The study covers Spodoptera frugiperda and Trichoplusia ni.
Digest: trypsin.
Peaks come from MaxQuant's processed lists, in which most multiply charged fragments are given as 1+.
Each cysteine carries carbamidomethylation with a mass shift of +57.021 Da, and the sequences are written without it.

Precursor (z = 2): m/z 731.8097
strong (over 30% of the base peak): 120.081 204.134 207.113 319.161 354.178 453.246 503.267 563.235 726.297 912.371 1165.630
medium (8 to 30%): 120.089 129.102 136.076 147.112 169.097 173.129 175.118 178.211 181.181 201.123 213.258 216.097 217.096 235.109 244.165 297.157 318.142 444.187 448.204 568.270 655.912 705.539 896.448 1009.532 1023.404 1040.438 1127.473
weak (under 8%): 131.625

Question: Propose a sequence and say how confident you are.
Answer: FSTSQWYDEN[Deamidated]GK
Confidence in the match: almost certain, 99%

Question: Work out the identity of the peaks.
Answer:
- y(1)+, 147.112
- y(2)+, 204.134
- y(3)+, 319.161
- y(4)+, 448.204
- y(5)+, 563.235
- y(6)+, 726.297
- y(7)+, 912.371
- y(8)+, 1040.438
- y(9)+, 1127.473
- b(2)+, 235.109
- y(1)-H2O+, 129.102
- y(8)-NH3+, 1023.404
- b(2)-H2O+, 217.096
- b(3)-H2O+, 318.142
- a(2)+, 207.113
- int(SQ), 216.097
- imm. F, 120.081
- imm. Y, 136.076

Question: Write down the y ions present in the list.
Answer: y1, y2, y3, y4, y5, y6, y7, y8 and y9.